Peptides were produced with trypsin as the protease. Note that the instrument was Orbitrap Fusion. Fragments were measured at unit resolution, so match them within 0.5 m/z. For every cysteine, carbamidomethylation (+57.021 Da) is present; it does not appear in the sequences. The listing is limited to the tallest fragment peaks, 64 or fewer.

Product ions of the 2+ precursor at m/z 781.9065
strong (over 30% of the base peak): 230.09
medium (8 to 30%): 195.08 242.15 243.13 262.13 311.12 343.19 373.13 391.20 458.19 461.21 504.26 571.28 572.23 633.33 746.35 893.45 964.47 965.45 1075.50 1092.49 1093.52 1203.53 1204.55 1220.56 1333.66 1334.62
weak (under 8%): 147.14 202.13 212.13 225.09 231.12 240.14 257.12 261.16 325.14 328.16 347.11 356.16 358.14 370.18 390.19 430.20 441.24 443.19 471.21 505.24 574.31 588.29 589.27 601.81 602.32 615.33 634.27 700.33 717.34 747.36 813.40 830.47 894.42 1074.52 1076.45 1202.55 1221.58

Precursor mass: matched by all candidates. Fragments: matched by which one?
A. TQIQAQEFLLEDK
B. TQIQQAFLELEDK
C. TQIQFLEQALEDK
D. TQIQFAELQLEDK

B, sequence TQIQQAFLELEDK. Looking at matched b and y ions, we get 11 for A, 14 for B, 10 for C and 11 for D.

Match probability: 0.99
Assigned peaks:
y1: 147.14
a2: 202.13
b2-H2O: 212.13
b2: 230.09
y2: 262.13
b3-H2O: 325.14
b3: 343.19
y3-H2O: 373.13
y3: 391.20
a4: 443.19
b4: 471.21
y4: 504.26
y4 isotope: 505.24
a5: 571.28
y10-H2O^2: 601.81
y5-H2O: 615.33
y5: 633.33
y5 isotope: 634.27
y6: 746.35
y6 isotope: 747.36
y7: 893.45
y7 isotope: 894.42
y8: 964.47
y8 isotope: 965.45
y9-H2O: 1074.52
y9-NH3: 1075.50
y9-NH3 isotope: 1076.45
y9: 1092.49
y9 isotope: 1093.52
y10-H2O: 1202.55
y10-NH3: 1203.53
y10-NH3 isotope: 1204.55
y10: 1220.56
y10 isotope: 1221.58
y11: 1333.66
y11 isotope: 1334.62